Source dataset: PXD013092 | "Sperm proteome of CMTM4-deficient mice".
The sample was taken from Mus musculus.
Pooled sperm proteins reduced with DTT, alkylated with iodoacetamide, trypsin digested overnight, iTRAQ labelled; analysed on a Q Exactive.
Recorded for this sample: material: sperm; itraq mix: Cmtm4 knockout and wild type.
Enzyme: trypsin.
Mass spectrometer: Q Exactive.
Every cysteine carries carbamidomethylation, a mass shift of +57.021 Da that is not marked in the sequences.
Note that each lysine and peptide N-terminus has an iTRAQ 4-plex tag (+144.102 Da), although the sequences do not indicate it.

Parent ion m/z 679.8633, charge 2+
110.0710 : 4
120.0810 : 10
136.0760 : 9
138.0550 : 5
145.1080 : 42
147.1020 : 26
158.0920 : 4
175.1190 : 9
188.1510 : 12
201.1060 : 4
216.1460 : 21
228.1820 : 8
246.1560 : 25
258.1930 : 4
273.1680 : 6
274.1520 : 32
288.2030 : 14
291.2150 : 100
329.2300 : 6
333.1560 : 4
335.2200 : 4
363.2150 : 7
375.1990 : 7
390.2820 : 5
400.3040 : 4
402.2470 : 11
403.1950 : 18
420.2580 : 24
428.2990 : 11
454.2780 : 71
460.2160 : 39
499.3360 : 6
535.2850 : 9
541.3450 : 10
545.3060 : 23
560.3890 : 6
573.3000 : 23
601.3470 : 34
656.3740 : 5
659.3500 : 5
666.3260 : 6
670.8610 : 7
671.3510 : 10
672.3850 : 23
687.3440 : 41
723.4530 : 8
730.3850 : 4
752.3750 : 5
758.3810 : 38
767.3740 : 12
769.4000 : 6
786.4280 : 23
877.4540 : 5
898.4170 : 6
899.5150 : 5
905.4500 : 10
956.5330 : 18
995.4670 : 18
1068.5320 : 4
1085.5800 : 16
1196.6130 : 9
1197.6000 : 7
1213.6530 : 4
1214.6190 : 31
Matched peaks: y1 (291.22) | y2 (454.28) | y3 (601.35) | y4 (672.39) | y5 (786.43) | y6 (899.52) | y7 (956.53) | y8 (1085.58) | b1 (274.15) | b2 (403.20) | b3 (460.22) | b4 (573.30) | b5 (687.34) | b6 (758.38) | b7 (905.45) | y5-NH3 (769.40) | a1 (246.16) | a2 (375.20) | a4 (545.31) | a5 (659.35) | a6 (730.39) | a7 (877.45) | p-H2O++ (670.86) | p-NH3++ (671.35) | internal-NAF (333.16) | F immonium (120.08) | Y immonium (136.08) | intact tag (145.11)
Proposed sequence: EEGLNAFYK
Match probability: 0.99
Modified residues: only the fixed ones; Chemical formula: C57[13C]6H95N13[15N]2O18; Monoisotopic mass: 1357.7122 Da; Matched intensity: 66%; Neutral mass: 1357.712 Da; Order taken from the database: none